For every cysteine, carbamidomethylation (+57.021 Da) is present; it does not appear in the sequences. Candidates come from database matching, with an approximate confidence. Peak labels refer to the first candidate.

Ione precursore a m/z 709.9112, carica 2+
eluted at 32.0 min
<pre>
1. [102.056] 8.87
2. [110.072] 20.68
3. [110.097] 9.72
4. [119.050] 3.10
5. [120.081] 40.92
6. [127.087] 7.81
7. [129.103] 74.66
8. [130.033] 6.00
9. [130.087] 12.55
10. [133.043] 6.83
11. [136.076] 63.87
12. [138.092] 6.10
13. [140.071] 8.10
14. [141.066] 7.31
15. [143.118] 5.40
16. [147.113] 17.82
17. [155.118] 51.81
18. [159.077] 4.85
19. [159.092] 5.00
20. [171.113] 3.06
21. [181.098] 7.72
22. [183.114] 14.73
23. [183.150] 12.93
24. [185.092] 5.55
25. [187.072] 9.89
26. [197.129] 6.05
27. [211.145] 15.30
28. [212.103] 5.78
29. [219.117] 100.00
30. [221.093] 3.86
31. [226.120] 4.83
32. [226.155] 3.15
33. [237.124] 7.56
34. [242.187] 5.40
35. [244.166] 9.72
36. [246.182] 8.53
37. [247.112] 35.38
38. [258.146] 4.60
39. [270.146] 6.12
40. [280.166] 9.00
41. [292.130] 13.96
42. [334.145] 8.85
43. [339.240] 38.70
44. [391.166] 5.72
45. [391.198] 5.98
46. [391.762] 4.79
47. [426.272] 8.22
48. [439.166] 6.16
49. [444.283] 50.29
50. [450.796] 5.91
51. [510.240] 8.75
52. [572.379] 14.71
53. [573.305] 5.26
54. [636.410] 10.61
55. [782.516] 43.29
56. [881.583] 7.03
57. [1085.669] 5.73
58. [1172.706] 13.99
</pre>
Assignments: 147.113 y(1)+; 246.182 y(2)+; 444.283 y(4)+; 572.379 y(5)+; 782.516 y(7)+; 391.762 y(7)++; 881.583 y(8)+; 1085.669 y(10)+; 1172.706 y(11)+; 247.112 b(2)+; 334.145 b(3)+; 391.166 b(4)+; 129.103 y(1)-H2O+; 130.087 y(1)-NH3+; 426.272 y(4)-H2O+; 183.114 b(2)-CH4SO+; 270.146 b(3)-CH4SO+; 573.305 b(6)-CH4SO+; 219.117 a(2)+; 183.150 PL-CO internal; 197.129 VP internal; 211.145 PL internal; 226.155 KP internal; 242.187 LK internal; 292.130 SGF internal; 339.240 PLK internal; 391.198 VSGF internal; 636.410 PLKPTV internal; 120.081 imm(F)
Peptide candidates:
- M[+15.9949]VSGFVPLKPTVK [near certain, 99%]
Formula: C66H111N15O17S | Monoisotopic mass: 1417.8003 Da | Precursor mass error: +5.3 ppm | Cleavages seen: 9 of 12 | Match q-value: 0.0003 | Species: Equus caballus | Measured neutral mass: 1417.808 Da

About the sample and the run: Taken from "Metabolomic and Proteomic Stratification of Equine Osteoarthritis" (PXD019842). The sample was prepared from Equus caballus. Digested with trypsin. Spectra were acquired on Q Exactive.